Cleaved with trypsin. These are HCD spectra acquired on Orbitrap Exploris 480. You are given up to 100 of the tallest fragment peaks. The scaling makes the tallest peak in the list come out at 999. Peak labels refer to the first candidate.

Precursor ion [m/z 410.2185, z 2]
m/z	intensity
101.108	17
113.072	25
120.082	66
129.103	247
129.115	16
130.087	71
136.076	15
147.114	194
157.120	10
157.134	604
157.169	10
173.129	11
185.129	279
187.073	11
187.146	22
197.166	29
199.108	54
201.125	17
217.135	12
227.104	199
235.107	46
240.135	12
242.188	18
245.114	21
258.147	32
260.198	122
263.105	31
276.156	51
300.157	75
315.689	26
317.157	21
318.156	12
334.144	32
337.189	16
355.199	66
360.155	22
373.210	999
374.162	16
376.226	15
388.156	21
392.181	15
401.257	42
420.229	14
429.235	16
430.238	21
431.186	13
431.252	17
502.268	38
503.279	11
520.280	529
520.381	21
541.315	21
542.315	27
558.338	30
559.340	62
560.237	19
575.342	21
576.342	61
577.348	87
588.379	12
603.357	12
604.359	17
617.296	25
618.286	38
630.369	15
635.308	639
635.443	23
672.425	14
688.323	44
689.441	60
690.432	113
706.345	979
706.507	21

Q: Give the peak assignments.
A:
- y3+, 373.210
- y6+, 706.345
- y5+, 635.308
- a2+, 157.134
- y4+, 520.280
- b2+, 185.129
- y1-H2O+, 129.103
- PE internal, 227.104
- y1+, 147.114
- b3+, 300.157
- y1-NH3+, 130.087
- y3-H2O+, 355.199
- imm. F, 120.082
- PE-CO internal, 199.108
- y2+, 276.156
- DF-CO internal, 235.107
- y4-H2O+, 502.268
- y5-NH3+, 618.286
- ADF internal, 334.144
- y2-H2O+, 258.147
- DF internal, 263.105
- y5-H2O+, 617.296
- DFP internal, 360.155
- imm. K, 101.108
- y5++, 318.156
- AD internal, 187.073

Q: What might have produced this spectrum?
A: LADFPEK, probability 0.99

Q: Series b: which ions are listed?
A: b2 and b3.

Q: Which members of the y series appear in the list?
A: y1, y2, y3, y4, y5 and y6.